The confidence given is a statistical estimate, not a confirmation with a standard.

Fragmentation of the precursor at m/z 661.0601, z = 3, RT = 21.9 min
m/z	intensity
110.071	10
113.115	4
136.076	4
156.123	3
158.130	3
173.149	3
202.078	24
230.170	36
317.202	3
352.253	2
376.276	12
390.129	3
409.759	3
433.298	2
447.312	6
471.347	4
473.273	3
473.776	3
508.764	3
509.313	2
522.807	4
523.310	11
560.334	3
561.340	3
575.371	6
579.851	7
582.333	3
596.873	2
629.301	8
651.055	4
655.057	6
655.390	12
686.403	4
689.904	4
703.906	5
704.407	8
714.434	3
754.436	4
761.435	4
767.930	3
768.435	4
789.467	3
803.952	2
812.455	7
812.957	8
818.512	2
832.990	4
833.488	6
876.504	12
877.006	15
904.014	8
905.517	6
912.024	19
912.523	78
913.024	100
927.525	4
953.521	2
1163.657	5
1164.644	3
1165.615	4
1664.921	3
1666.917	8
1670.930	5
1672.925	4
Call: no peptide assigned

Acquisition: Sample from Chryseobacterium sp. P567. Sample details: strain: WX1; material: cells; time: 24 h; medium: doxycycline degradation medium. For digestion, trypsin was used. Acquired on Orbitrap Exploris 480 with HCD.